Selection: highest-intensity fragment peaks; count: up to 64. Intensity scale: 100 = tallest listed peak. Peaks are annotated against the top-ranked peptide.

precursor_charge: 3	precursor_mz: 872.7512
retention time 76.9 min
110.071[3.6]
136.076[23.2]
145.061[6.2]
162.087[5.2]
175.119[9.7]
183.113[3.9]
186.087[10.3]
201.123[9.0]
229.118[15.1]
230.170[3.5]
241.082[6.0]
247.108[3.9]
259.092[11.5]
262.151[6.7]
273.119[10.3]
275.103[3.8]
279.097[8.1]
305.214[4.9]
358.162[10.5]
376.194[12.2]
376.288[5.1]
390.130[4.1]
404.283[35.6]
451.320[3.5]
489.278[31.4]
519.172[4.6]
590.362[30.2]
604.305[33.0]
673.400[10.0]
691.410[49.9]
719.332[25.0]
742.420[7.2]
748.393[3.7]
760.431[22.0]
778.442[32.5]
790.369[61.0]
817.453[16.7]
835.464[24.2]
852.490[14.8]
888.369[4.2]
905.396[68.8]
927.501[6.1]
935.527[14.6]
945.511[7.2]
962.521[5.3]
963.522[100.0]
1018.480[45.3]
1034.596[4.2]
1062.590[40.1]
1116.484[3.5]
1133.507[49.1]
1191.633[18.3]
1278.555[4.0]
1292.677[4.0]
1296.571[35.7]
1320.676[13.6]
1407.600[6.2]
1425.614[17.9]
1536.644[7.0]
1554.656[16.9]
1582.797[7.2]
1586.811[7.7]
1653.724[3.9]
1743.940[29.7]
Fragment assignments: y1 (175.119), y2 (262.151), y3 (376.194), y4 (489.278), y5 (604.305), y6 (719.332), y7 (790.369), y8 (905.396), y9 (1018.480), y10 (1133.507), y11 (1296.571), y12 (1425.614), y13 (1554.656), y14 (1653.724), b1 (404.283), b2 (590.362), b3 (691.410), b4 (778.442), b5 (835.464), b6 (963.522), b7 (1062.590), b8 (1191.633), b9 (1320.676), y8-NH3 (888.369), y10-NH3 (1116.484), y11-H2O (1278.555), y12-H2O (1407.600), y13-H2O (1536.644), b3-H2O (673.400), b4-H2O (760.431), b5-H2O (817.453), b6-H2O (945.511), a1 (376.288), a6 (935.527), a7 (1034.596), a9 (1292.677), int SG (145.061), int GQ (186.087), int VE-CO (201.123), int VE (229.118), int EE-H2O (241.082), int EE (259.092), int SGQ (273.119), int YD (279.097), int VEE (358.162), imm Y (136.076), tag ion (305.214)
What it could be:
1. [TMTpro]-VWTSGQVEEYDLDADDINSR, probability 99%
Elemental formula: C106[13C]7H171N27[15N]2O42
Calculated mass: 2615.2312 Da
Precursor error: +0.2 ppm
Intensity explained: 89%
Bond coverage: 19 of 19
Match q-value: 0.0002
From protein: Aquaporin-1 (Aqp1, P29975)
Position in protein: 244-263
Taxon: Rattus norvegicus
Neutral mass: 2615.232 Da
Order not fixed by the main ion series: none

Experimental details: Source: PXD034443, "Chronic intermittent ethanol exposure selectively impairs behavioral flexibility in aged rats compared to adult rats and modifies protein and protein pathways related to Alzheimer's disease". The sample was taken from Rattus norvegicus. Experimental condition: material: hippocampus; time: aged (70 weeks old at start); tmt mix: ethanol gavage and water gavage rats; fraction: 14. Proteolysis was carried out with trypsin. Mass spectrometer: Q Exactive HF.